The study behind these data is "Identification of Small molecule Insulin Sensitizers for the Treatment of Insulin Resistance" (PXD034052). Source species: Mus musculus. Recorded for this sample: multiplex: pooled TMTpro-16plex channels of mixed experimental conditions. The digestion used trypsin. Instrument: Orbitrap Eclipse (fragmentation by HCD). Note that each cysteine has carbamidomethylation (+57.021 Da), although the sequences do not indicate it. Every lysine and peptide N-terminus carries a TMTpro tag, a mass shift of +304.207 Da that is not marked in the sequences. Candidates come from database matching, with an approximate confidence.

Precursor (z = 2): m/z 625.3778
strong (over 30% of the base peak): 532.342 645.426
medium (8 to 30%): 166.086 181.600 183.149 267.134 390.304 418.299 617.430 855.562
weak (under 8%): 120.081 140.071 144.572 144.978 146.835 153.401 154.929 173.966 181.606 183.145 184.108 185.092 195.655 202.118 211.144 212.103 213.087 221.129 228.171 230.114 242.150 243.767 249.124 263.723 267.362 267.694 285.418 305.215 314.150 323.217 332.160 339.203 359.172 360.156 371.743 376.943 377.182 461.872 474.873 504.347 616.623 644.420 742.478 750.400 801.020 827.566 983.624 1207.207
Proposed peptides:
1. INLPIQTF (99%)
Modifications: only the fixed ones; Precursor mass error: +0.6 ppm; Bond coverage: 7 of 7; Organism: Mus musculus; Termini: one end was not made by the enzyme; Residues whose order the peaks leave open: none
Ion assignments:
120.081	immonium F
166.086	y1
183.149	internal LP-CO
202.118	internal QT-CO
211.144	internal LP
212.103	internal QT-H2O
230.114	internal QT
242.150	internal IQ
249.124	y2-H2O
267.134	y2
305.215	whole tag
339.203	internal PIQ
377.182	y3-H2O
390.304	a1
418.299	b1
504.347	a2
532.342	b2
617.430	a3
645.426	b3
742.478	b4
827.566	a5
855.562	b5
983.624	b6